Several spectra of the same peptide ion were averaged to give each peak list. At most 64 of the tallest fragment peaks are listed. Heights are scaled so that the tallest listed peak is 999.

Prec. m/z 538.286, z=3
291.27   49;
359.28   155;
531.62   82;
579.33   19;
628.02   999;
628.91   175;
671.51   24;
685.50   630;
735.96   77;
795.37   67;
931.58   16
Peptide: [iTRAQ4plex]-VN[Deamidated]GYSEIEREK[iTRAQ4plex] (confident, 99%)
PTMs: an iTRAQ 4-plex tag on the N-terminus, deamidation on N2 and an iTRAQ 4-plex tag on K11
Elemental formula: C64[13C]6H113N17[15N]2O24
Identified fragments:
291.27   49 = y1;
359.28   155 = b2;
531.62   82 = ?;
579.33   19 = b4;
628.02   999 = y9(2+);
628.91   175 = ?;
671.51   24 = ?;
685.50   630 = y10(2+);
735.96   77 = ?;
795.37   67 = b6;
931.58   16 = ?

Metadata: The sample was taken from Arabidopsis thaliana. Dissociation method: CID. Fragment tolerance: 0.5 m/z.